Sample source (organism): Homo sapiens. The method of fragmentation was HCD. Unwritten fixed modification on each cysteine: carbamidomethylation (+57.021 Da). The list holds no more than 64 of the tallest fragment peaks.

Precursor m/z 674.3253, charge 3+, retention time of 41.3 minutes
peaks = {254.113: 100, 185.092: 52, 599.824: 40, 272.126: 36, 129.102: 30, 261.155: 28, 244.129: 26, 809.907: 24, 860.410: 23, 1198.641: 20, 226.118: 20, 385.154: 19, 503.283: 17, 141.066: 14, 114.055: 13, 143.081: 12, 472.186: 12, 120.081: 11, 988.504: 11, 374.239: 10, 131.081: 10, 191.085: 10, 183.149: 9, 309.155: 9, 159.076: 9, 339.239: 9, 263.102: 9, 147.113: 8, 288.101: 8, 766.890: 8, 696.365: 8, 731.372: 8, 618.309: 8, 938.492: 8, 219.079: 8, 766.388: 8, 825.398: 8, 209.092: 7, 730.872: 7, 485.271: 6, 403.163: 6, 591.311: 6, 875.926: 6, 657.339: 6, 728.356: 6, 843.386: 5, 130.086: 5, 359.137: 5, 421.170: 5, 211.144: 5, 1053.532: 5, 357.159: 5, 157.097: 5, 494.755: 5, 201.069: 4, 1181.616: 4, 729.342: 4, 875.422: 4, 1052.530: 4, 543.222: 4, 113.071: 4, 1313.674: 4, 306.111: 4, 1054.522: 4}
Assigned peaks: b1 = 114.055; immonium F = 120.081; y1-H2O = 129.102; y1-NH3 = 130.086; y2^2 = 131.081; AS-H2O internal = 141.066; y1 = 147.113; a2 = 157.097; AS internal = 159.076; PL-CO internal = 183.149; b2 = 185.092; SM-CO internal = 191.085; SM-H2O internal = 201.069; PL internal = 211.144; SM internal = 219.079; a3 = 244.129; b3-H2O = 254.113; y2 = 261.155; FD internal = 263.102; b3 = 272.126; SMS-H2O internal = 288.101; SMS internal = 306.111; PLK internal = 339.239; y3 = 374.239; b4-H2O = 385.154; b4 = 403.163; SAFD internal = 421.170; b5-H2O = 472.186; y4-H2O = 485.271; y8^2 = 494.755; y4 = 503.283; b6-H2O = 543.222; y10-NH3^2 = 591.311; y10^2 = 599.824; y5 = 618.309; y11^2 = 657.339; PLKNQD internal = 696.365; y6-H2O = 728.356; y6-NH3 = 729.342; y12^2 = 730.872; y12^2+i = 731.372; y13^2 = 766.388; y13^2+i = 766.890; y14^2 = 809.907; y7-NH3 = 843.386; y7 = 860.410; y15^2 = 875.422; y15^2+i = 875.926; y8 = 988.504; y10-NH3 = 1181.616; y10 = 1198.641; y11 = 1313.674
Rank 1: (+42.01)-AASMSAFDPLKNQDEINK (99%)
Mods: acetylation on the N-terminus
Chemical formula: C86H137N23O31S
Mass error: -1.5 ppm
Cleavages seen: 15 of 17
Taxon: Homo sapiens